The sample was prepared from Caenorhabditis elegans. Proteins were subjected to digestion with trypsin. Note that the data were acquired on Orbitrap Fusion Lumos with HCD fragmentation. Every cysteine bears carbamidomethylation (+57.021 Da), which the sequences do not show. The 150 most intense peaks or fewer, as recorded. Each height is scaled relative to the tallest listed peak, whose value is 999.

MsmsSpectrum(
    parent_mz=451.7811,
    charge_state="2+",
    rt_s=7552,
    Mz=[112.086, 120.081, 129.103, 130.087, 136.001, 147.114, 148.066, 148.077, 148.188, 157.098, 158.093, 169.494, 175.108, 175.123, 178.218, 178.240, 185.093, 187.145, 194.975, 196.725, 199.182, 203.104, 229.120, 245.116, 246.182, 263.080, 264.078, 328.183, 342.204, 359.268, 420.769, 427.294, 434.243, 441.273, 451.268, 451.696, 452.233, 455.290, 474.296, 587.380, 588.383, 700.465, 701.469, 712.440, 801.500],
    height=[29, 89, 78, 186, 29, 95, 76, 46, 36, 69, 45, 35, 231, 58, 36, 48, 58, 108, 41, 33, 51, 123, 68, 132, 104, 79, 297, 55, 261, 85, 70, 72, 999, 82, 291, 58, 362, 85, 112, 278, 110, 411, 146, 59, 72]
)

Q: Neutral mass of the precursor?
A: Mass (neutral) 901.548 Da, computed as (m/z − 1.00728) × 2.

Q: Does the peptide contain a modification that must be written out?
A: No, none to report.

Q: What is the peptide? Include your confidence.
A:
* TTLLDLVK (confidence 99%)

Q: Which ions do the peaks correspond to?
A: 129.103 is y1-H2O, 130.087 is y1-NH3, 147.114 is y1, 175.108 is a2, 185.093 is b2-H2O, 203.104 is b2, 246.182 is y2, 342.204 is internal LLD, 359.268 is y3, 441.273 is internal LDLV, 455.290 is internal LLDL, 474.296 is y4, 587.380 is y5, 588.383 is y5 iso1, 700.465 is y6, 701.469 is y6 iso1

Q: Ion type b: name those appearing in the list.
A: b2.